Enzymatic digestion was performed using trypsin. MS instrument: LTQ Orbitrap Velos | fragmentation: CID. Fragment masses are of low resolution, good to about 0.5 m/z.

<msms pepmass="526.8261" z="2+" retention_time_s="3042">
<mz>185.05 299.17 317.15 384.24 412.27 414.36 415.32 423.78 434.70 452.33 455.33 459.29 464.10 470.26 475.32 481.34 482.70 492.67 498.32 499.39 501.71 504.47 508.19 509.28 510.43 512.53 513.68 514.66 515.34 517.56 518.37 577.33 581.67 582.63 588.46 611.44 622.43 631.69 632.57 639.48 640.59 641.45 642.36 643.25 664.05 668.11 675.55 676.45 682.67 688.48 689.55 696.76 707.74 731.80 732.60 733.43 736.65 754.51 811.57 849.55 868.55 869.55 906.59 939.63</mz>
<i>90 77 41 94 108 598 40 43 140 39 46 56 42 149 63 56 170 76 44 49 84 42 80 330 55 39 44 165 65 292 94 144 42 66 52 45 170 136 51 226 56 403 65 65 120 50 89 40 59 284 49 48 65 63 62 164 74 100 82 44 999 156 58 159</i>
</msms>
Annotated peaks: y(3) +GLK at 317.15; y(4) +P at 414.36; y(6) +NI at 641.45; y(7) +L at 754.51; y(8) +G at 811.57; y(9) +G at 868.55; y(10) +A at 939.63; y(10)²⁺ at 470.26; b(2) +LA at 185.05; b(4) +GG at 299.17; b(5) +L at 412.27; b(7) +NI at 639.48; b(10) +PGL at 906.59; b(6)-NH3 at 509.28; b(7)-NH3 at 622.43; a(6) at 498.32; a(7) at 611.44; y(4)+i at 415.32; b(7)+i at 640.59; y(6)+i at 642.36; y(9)+i at 869.55
Proposed peptide: LAGGLNIPGLK [very high]
Modifications: none; Formula: C48H85N13O13; Error: -1.3 ppm; Backbone bonds with an ion: 8 of 10; Residues whose order the peaks leave open: N6-I7, G9-L10